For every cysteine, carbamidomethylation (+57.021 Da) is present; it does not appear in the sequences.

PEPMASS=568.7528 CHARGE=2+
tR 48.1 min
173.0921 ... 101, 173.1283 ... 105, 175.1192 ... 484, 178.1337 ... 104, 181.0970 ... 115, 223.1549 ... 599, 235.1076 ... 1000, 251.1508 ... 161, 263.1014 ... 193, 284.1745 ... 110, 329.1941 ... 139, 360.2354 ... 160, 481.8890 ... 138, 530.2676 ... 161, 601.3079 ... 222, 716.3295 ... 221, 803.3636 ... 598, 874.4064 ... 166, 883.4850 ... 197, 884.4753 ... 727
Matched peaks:
| m/z | ion |
|---|---|
| 175.12 | y1 |
| 329.19 | y3 |
| 530.27 | y5 |
| 601.31 | y6 |
| 716.33 | y7 |
| 803.36 | y8 |
| 874.41 | y9 |
| 263.10 | b2 |
| 235.11 | a2 |
Suggested sequence: DFASDASNPGR
Certainty: secure
Modified residues: none; Molecular formula: C46H69N15O19; Calculated mass: 1135.4894 Da; Precursor mass error: +1.4 ppm; Share of listed intensity explained: 56%; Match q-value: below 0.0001; From protein: POTRA domain-containing protein (PA4624, Q9HVG7); Protein's organism: Pseudomonas aeruginosa; Observed mass: 1135.491 Da; Order not fixed by the main ion series: D1-F2, S7-N8, P9-G10

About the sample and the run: The sample was taken from Pseudomonas aeruginosa PAO1. The sample: material: cells; medium: M9 minimal medium; time: 16 h (mid-log phase). The enzyme used for digestion was trypsin. MS/MS acquired on Q Exactive.